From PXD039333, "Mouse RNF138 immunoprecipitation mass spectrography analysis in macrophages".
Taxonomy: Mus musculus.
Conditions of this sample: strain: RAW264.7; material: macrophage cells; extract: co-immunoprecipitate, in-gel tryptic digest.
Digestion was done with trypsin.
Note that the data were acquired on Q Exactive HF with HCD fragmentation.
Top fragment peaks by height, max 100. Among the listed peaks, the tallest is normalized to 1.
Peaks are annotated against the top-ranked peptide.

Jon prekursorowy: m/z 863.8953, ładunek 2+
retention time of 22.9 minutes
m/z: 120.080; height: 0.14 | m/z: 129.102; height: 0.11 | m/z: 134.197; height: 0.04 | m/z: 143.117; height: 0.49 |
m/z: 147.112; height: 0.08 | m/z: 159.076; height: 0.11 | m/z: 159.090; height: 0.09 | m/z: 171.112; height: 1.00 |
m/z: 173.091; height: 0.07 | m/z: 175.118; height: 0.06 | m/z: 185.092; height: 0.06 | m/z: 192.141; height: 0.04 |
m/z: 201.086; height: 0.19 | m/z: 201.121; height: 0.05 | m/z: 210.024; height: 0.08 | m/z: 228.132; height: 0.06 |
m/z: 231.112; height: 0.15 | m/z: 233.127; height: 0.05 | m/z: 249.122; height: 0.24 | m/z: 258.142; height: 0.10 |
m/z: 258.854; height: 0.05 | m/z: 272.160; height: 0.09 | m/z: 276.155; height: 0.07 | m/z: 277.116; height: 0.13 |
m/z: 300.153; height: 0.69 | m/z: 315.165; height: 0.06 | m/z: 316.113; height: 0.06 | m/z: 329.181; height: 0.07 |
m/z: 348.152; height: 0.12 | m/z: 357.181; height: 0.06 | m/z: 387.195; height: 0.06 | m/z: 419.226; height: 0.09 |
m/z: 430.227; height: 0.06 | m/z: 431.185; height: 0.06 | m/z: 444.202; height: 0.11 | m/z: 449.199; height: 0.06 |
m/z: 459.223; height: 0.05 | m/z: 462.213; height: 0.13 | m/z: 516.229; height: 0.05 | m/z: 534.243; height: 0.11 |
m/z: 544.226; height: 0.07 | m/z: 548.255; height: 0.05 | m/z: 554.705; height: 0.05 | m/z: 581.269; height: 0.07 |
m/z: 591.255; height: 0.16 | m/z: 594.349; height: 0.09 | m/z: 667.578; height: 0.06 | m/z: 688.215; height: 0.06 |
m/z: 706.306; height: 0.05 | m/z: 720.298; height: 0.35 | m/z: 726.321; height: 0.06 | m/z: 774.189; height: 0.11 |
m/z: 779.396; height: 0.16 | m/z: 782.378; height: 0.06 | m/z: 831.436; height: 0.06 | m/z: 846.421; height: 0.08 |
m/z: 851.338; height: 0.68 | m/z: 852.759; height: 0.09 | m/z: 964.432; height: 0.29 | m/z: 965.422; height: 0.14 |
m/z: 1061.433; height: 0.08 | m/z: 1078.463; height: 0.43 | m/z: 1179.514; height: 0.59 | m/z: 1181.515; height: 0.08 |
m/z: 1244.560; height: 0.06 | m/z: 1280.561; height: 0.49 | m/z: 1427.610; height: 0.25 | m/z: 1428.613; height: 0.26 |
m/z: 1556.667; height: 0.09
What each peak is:
147.112 → y1
276.155 → y2
462.213 → y3
591.255 → y4
720.298 → y5
851.338 → y6
964.432 → y7
1078.463 → y8
1179.514 → y9
1280.561 → y10
1427.610 → y11
1556.667 → y12
171.112 → b2
300.153 → b3
129.102 → y1-H2O
258.142 → y2-H2O
444.202 → y3-H2O
1061.433 → y8-NH3
143.117 → a2
272.160 → a3
173.091 → internal AE-CO
201.086 → internal AE
228.132 → internal NL
231.112 → internal FT-H2O
249.122 → internal FT
277.116 → internal EF
316.113 → internal EE(+57.02)
329.181 → internal TNL
348.152 → internal AEF
430.227 → internal TTNL
449.199 → internal AEFT
120.080 → immonium F
1428.613 → y11 iso1
Putative peptide: VAEFTTNLMEEE(+57.02)EK
Posterior probability: 85%
Not ruled out: VAEFTTNLMEEEE(+57.02)K 5%
Modifications: carbamidomethylation on E12 | Formula: C73H115N17O29S | Theoretical neutral mass: 1725.7767 Da | Mass error: -0.4 ppm | Cleavages seen: 12 of 13 | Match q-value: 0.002 | Protein: Myosin-9 (Myh9, Q8VDD5) | Position in protein: 1001-1014 | Measured neutral mass: 1725.776 Da | Order not shown by the fragments: V1-A2